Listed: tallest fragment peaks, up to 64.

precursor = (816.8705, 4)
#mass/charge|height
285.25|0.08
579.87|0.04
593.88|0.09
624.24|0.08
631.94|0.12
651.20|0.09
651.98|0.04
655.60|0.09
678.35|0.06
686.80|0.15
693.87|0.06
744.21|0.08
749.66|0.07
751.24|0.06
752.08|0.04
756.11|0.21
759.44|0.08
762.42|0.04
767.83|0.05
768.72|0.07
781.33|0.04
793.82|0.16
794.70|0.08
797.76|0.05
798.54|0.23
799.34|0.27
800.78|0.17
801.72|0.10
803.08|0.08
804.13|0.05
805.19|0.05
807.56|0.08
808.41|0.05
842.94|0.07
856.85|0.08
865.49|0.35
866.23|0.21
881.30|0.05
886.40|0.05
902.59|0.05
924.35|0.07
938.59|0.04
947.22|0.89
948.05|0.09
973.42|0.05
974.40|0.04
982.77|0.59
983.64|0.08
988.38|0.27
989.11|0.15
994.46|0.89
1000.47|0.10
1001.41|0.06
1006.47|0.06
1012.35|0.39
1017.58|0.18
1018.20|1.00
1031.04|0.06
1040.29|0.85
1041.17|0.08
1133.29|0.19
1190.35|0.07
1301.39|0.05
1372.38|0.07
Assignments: 744.21 y14(2+), 800.78 y15(2+), 865.49 y16(2+), 947.22 y17(2+), 631.94 y17(3+), 655.60 y18(3+), 1040.29 y19(2+), 1133.29 y20(2+), 756.11 y20(3+), 1190.35 y21(2+), 793.82 y21(3+), 994.46 y26(3+), 285.25 b3, 624.24 b6, 886.40 b8, 1000.47 b9, 686.80 b12(2+), 1031.04 y19-H2O(2+), 651.20 y12(2+) or b11(2+), 982.77 y18(2+) or b17(2+), 1018.20 b18(2+) or y27(3+), 1001.41 b9+i
Peptide: NVAPIEDFNWDAYENGEAVTSASHEELEK - confident
Modifications: none
Elemental formula: C142H206N36O53
Calculated mass: 3263.4531 Da

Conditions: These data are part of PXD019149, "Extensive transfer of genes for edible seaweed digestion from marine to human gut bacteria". Sample species: Bacteroides thetaiotaomicron. Proteins were subjected to digestion with trypsin. MS/MS acquired on LTQ Orbitrap Classic. Fragment tolerance: 0.5 m/z.